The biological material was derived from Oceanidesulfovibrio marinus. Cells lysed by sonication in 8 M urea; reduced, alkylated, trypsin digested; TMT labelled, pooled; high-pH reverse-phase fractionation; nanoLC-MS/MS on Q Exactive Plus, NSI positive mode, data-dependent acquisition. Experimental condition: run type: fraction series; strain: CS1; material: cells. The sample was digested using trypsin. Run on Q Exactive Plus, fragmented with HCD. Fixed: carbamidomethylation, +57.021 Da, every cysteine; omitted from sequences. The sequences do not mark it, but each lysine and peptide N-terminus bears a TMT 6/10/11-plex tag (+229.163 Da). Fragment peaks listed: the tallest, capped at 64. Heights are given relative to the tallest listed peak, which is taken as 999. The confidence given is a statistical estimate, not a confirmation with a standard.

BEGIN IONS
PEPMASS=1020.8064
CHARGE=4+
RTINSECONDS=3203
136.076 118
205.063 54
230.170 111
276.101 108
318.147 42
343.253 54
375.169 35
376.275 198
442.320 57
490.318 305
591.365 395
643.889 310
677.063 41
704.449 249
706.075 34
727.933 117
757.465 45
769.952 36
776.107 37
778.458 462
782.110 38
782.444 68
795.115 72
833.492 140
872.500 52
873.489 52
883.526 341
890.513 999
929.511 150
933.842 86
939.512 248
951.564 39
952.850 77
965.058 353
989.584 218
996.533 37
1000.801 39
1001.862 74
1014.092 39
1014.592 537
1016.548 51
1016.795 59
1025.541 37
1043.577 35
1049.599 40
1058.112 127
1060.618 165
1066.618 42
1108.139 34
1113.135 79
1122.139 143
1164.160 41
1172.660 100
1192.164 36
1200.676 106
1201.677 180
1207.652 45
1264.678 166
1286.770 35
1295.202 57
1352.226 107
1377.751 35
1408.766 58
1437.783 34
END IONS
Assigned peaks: y6 at 890.51; b15²⁺ at 1014.59; b11²⁺ at 778.46; y3 at 591.37; b14²⁺ at 965.06; b13²⁺ at 883.53; b8²⁺ at 643.89; y2 at 490.32; y4 at 704.45; y7 at 989.58; y1 at 376.28; y10 at 1264.68; y8 at 1060.62; b7 at 929.51; b17²⁺ at 1122.14; y5 at 833.49; b16²⁺ at 1058.11; imm(Y) at 136.08; b10²⁺ at 727.93; cleaved tag at 230.17; internal-GM[Oxidation]A at 276.10; b22²⁺ at 1352.23; y10-CH4SO at 1200.68; b18²⁺ at 1172.66; b17-H2O²⁺ at 1113.14; precursor-NH3⁴⁺ iso1 at 1016.80; b23²⁺ at 1408.77; b2 at 442.32; b21²⁺ at 1295.20; internal-GM[Oxidation] at 205.06; b1 at 343.25; y6-H2O at 872.50; y6-NH3 at 873.49; precursor-NH3⁴⁺ at 1016.55; y9 at 1207.65; b5 at 757.47; internal-LGM[Oxidation] at 318.15; b16-NH3²⁺ at 1049.60; b19-H2O²⁺ at 1192.16; b8 at 1286.77; internal-GM[Oxidation]AV at 375.17; y11 at 1377.75
Sequences that fit:
1. LVSVEGDKPATPLYVSQTGMGNLGM[Oxidation]AVGELTNK 99%
Chemical formula: C170[13C]12H302N41[15N]3O56S2 | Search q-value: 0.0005 | From protein: Outer membrane protein assembly factor BamA (bamA, A0A6P1ZCM2) | Position in protein: 122-154 | Species: Oceanidesulfovibrio marinus | Observed mass: 4079.196 Da | Order not shown by the fragments: S3-E5, G6-D7, P9-A10, P12-L13, G19-G21